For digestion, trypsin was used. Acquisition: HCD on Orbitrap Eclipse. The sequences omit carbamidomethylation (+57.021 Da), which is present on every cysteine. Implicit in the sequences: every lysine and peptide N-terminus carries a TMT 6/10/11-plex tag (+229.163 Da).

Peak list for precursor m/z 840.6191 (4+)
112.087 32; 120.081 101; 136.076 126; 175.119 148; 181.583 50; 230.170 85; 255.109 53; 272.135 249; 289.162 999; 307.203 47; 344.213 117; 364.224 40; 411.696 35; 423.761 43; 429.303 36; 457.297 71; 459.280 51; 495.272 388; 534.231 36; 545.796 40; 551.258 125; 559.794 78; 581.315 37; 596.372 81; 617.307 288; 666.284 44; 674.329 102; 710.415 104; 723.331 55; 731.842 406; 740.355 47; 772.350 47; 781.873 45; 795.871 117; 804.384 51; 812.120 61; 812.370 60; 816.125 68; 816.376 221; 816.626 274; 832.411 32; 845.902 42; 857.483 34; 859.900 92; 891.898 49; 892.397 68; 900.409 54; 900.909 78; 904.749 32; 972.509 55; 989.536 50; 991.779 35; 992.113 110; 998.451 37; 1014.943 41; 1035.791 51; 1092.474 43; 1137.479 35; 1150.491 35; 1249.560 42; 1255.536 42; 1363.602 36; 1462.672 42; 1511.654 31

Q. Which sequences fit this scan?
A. NIRNFDEDNDQQYNVS(ph)FERDFDNR (0.99)

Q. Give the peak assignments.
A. 175.119: y1; 289.162: y2; 551.258: y4; 666.284: y5; 411.696: y6^2; 344.213: b1; 457.297: b2; 307.203: b3^2; 364.224: b4^2; 989.536: b6; 495.272: b6^2; 559.794: b7^2; 617.307: b8^2; 674.329: b9^2; 1462.672: b10; 731.842: b10^2; 795.871: b11^2; 859.900: b12^2; 998.451: b14^2; 272.135: y2-17; 534.231: y4-17; 772.350: y12-98^2; 900.409: y14-98^2; 1014.943: y16-98^2; 596.372: b3-17; 710.415: b4-17; 857.483: b5-17; 972.509: b6-17; 723.331: b10-17^2; 429.303: a2; 816.125: prec-98^4; 112.087: imm R-17; 120.081: imm F; 136.076: imm Y; 230.170: cleaved tag; 816.376: prec-98^4 13C; 816.626: prec-98^4 13C2; 900.909: y14-98^2 13C

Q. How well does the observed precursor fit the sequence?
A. Calculated m/z 840.6193 implies an error of -0.2 ppm.

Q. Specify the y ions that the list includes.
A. y1, y2, y4, y5 and y6.

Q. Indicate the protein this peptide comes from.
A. GYF domain-containing protein (PF3D7_0604500, C6KSP3), residues 152 to 175.